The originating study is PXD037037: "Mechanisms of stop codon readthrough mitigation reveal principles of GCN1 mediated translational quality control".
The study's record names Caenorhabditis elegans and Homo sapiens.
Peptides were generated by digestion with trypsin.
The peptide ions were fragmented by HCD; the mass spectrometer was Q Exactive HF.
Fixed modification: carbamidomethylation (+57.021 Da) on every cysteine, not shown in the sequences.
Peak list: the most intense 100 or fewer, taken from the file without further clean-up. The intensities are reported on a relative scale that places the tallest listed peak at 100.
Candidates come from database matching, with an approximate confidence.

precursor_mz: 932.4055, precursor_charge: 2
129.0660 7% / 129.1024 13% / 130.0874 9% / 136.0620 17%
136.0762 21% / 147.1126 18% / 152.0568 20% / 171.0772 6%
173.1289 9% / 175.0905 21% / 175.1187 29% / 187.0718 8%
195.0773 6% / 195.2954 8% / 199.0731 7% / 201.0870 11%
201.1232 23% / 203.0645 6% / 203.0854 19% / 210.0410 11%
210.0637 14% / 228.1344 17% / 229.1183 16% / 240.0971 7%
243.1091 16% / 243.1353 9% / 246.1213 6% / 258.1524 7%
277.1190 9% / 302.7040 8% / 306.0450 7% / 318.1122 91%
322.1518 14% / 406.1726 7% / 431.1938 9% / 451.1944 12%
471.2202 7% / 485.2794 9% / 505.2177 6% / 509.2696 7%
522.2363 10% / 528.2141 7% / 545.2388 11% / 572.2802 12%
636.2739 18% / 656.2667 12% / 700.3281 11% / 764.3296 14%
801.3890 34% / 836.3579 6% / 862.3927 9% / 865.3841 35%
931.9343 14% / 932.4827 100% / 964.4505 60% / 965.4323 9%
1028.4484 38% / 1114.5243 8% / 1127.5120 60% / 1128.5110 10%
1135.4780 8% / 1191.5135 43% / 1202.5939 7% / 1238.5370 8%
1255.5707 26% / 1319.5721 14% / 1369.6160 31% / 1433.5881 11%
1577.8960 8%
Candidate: MADLNQYYTQNAEM[Oxidation]R
Estimated probability: 99%
Modifications: oxidation on M14; Elemental formula: C77H118N22O28S2; Theoretical neutral mass: 1862.7927 Da; Precursor mass error: +2.0 ppm; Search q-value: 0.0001; Protein's organism: Caenorhabditis elegans; Measured neutral mass: 1862.796 Da; Order not fixed by the main ion series: M1-A2
Fragment annotation: 175.12 -> y1; 322.15 -> y2; 451.19 -> y3; 522.24 -> y4; 636.27 -> y5; 764.33 -> y6; 865.38 -> y7; 1028.45 -> y8; 1191.51 -> y9; 1319.57 -> y10; 1433.59 -> y11; 203.09 -> b2; 318.11 -> b3; 431.19 -> b4; 545.24 -> b5; 836.36 -> b7; 572.28 -> y5-CH4SO; 801.39 -> y7-CH4SO; 964.45 -> y8-CH4SO; 1127.51 -> y9-CH4SO; 1255.57 -> y10-CH4SO; 1369.62 -> y11-CH4SO; 528.21 -> b5-NH3; 656.27 -> b6-NH3; 175.09 -> a2; 187.07 -> internal AD; 201.09 -> internal AE; 201.12 -> internal DL-CO; 228.13 -> internal LN; 229.12 -> internal DL; 243.11 -> internal NQ; 406.17 -> internal NQY; 471.22 -> internal DLNQ; 136.08 -> imm. Y; 1128.51 -> y9-CH4SO isotope